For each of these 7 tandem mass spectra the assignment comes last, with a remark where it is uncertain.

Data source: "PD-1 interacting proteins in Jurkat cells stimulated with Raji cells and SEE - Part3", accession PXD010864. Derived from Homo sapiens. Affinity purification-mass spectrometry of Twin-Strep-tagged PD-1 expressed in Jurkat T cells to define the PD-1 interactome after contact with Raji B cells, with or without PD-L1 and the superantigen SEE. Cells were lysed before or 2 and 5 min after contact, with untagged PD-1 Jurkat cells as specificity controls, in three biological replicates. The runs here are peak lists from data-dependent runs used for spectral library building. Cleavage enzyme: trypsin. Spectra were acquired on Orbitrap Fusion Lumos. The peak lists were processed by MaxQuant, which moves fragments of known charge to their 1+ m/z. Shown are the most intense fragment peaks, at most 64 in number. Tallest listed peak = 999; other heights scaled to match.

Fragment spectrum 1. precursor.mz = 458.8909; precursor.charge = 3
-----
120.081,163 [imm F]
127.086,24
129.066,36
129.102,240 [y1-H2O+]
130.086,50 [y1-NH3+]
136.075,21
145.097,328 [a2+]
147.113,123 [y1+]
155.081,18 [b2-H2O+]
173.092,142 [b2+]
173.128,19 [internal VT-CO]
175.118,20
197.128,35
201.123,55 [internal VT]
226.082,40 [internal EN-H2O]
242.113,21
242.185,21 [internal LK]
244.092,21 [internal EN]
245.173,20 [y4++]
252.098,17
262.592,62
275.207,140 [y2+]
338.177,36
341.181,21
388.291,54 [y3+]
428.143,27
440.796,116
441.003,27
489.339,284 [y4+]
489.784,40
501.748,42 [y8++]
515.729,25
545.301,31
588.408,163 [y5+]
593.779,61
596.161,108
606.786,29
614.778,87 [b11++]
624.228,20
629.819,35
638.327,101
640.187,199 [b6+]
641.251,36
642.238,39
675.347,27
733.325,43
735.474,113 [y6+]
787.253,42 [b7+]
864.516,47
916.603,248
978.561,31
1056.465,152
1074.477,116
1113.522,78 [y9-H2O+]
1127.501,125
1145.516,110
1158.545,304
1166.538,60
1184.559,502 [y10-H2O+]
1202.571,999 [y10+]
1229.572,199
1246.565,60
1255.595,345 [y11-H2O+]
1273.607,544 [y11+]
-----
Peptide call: TAAENDFVTLKK and a calcium ion in place of two protons (+37.947 Da), position not fixed by the fragments
Probability: 0.90

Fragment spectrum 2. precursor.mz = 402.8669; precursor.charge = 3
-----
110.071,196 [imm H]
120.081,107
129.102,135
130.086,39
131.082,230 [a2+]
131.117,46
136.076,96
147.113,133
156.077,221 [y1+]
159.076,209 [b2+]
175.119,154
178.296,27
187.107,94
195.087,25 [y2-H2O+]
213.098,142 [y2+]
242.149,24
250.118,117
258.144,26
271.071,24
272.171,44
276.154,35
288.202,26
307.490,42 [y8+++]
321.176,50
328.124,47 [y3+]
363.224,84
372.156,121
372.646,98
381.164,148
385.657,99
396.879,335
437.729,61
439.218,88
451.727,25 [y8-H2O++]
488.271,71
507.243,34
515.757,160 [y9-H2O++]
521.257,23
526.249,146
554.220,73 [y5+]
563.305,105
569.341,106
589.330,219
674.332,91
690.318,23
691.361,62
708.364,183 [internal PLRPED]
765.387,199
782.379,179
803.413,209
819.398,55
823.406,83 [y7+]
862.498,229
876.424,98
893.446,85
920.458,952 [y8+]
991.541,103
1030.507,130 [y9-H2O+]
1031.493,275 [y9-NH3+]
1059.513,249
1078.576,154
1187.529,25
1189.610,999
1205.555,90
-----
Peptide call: SAQPLRPEDGH
Probability: 0.99

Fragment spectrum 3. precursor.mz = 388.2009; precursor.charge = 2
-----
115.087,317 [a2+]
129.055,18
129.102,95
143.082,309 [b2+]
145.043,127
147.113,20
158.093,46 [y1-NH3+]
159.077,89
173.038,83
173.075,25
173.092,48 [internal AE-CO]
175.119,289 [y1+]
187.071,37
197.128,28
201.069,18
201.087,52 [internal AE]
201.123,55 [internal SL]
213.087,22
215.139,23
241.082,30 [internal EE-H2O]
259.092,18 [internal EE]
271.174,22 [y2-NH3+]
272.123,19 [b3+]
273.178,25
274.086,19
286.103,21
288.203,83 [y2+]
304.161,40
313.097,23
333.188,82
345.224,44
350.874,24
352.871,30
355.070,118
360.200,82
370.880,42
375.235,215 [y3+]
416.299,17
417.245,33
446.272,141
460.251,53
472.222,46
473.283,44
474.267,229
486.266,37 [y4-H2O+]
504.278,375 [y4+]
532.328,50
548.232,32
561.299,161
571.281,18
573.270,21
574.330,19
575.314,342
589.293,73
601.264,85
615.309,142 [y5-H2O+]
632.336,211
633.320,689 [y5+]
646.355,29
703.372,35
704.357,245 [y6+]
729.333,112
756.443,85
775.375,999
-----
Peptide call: AAEESLR
Probability: 0.90

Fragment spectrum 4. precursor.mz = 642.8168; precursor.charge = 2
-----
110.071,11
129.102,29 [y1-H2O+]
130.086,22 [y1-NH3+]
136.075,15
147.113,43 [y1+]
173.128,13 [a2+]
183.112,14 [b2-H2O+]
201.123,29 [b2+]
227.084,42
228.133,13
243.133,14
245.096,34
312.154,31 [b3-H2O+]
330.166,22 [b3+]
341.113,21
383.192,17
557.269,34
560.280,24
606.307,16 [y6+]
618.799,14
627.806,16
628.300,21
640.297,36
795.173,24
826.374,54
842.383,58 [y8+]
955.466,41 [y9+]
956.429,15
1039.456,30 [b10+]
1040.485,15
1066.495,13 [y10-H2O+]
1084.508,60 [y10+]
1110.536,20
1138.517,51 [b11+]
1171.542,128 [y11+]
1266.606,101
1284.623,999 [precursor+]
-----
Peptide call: LSEIDVSSEGVK + a sodium ion in place of a proton (+21.982 Da) (site open)
Probability: 0.90

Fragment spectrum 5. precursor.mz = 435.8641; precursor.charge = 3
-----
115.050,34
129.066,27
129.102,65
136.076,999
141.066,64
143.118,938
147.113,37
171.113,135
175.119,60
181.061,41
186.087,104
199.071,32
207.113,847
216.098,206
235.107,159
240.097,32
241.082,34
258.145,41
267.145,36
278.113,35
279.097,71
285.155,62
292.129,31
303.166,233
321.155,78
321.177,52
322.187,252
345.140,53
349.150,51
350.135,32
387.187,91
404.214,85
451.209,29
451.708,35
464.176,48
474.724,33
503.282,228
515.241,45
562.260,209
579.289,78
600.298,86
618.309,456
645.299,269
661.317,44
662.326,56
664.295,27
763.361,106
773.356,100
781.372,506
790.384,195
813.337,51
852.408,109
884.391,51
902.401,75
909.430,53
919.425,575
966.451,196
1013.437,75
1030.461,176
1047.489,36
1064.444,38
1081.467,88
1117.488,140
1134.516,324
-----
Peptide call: unknown

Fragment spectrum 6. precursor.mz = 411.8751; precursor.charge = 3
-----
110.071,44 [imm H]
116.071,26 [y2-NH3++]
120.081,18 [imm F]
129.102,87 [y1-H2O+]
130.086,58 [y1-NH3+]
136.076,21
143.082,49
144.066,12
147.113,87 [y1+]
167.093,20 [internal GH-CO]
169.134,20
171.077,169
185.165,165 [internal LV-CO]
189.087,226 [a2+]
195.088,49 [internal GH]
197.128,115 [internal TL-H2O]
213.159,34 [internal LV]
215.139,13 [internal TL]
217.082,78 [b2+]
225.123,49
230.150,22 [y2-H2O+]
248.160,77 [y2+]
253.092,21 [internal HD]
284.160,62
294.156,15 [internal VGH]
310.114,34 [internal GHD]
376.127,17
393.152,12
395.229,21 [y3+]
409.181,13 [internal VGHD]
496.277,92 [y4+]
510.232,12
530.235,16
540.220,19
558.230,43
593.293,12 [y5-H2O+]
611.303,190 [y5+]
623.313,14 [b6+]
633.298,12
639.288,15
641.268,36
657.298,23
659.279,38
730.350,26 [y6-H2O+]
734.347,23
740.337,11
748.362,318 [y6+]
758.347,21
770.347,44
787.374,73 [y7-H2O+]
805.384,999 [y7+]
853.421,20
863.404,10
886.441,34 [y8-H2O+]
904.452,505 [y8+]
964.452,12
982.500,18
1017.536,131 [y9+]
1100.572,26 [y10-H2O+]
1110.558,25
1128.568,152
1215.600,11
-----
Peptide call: S(+27.99)TLVGHDTFTK
Probability: 0.55
Runners-up: ST(+27.99)LVGHDTFTK, probability 0.25; (+27.99)-STLVGHDTFTK, probability 0.05

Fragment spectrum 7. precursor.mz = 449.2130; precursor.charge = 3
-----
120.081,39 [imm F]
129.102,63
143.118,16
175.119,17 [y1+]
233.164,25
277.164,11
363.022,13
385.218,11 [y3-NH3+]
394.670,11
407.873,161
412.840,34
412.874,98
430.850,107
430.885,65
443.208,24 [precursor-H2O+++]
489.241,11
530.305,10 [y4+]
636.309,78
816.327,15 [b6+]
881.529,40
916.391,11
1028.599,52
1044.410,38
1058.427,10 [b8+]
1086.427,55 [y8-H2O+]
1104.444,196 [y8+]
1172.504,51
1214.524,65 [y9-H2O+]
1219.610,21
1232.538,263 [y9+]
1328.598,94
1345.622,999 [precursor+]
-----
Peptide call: IKFEMEQNLR and a calcium ion in place of two protons (+37.947 Da), position not fixed by the fragments
Probability: 0.90